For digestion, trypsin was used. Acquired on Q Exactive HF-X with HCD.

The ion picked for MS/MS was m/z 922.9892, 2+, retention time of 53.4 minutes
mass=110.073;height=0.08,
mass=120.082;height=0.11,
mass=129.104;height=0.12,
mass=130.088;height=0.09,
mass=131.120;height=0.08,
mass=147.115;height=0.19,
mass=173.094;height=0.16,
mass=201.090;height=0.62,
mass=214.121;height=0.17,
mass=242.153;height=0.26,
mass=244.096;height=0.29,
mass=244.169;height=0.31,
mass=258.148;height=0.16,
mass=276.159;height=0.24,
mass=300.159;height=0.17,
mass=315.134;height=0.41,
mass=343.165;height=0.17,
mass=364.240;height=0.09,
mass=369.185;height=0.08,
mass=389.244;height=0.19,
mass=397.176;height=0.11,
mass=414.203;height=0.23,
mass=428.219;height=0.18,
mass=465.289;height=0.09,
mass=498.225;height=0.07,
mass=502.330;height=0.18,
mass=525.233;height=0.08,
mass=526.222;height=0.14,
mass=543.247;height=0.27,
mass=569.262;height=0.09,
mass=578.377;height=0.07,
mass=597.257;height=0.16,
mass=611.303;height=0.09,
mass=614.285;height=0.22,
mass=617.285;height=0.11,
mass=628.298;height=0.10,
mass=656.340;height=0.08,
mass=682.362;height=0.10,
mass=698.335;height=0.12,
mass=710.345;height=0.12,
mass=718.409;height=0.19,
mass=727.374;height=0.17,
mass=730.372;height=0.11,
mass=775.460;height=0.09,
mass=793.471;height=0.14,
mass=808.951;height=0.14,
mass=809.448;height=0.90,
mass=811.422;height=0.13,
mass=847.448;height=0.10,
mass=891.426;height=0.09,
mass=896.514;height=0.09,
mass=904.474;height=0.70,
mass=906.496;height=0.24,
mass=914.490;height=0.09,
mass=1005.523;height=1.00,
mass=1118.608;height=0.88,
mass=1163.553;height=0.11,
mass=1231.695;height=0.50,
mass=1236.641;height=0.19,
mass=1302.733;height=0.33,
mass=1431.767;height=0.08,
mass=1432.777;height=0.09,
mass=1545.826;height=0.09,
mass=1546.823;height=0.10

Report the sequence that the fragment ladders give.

The precursor's neutral mass is 1843.964 Da, given m/z 922.9892 and charge 2+.

y series read C-terminus first; origin at water plus a proton (19.018):
y1 147.115: +128.097 = K
y2 276.159: +129.044 = E
y3 389.244: +113.085 = L/I
y4 502.330: +113.086 = L/I
y6 718.409: +216.079 = possibly D + T, or E + S
y7 847.448: +129.039 = E
y8 904.474: +57.026 = G
y9 1005.523: +101.049 = T
y10 1118.608: +113.085 = L/I
y11 1231.695: +113.087 = L/I
y12 1302.733: +71.038 = A
y13 1431.767: +129.034 = E
y14 1545.826: +114.059 = N
Last y ion to whole peptide (MH+): 299.15 = possibly L/I + W

b ions: N-terminus first, starting mass one proton (1.007):
b2 201.090: +200.083 = possibly A + E
b3 300.159: +99.069 = V
b4 414.203: +114.044 = N
b5 543.247: +129.044 = E
b6 614.285: +71.038 = A
b7 727.374: +113.089 = L/I

Putting the steps together: [gap 200.083]VNEALLTGE[gap 216.079]LLEK. This is not a full sequence. Read L as L or I.

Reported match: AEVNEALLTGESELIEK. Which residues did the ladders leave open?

200.083: AE, 200.080 by calculation
216.079: SE, 216.075 by calculation
Total: 1843.941 Da calculated, 1843.964 Da from the precursor.

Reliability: confident, 99%
Peak labels: 1005.523 y9+, 1118.608 y10+, 904.474 y8+, 201.090 b2+, 1231.695 y11+, 315.134 int(NEA), 1302.733 y12+, 244.096 int(NE), 543.247 b5+, 276.159 y2+, 414.203 b4+, 614.285 b6+, 718.409 y6+, 389.244 y3+, 147.115 y1+, 502.330 y4+, 428.219 int(NEAL), 343.165 int(EVN), 727.374 b7+, 300.159 b3+, 214.121 int(VN), 173.094 a2+, 258.148 y2-H2O+, 597.257 b6-NH3+, 526.222 b5-NH3+, 129.104 y1-H2O+, 710.345 b7-NH3+, 397.176 b4-NH3+, 1546.823 y14+ 13C, 847.448 y7+, 1432.777 y13+ 13C, 130.088 y1-NH3+, 1545.826 y14+, 525.233 b5-H2O+, 1431.767 y13+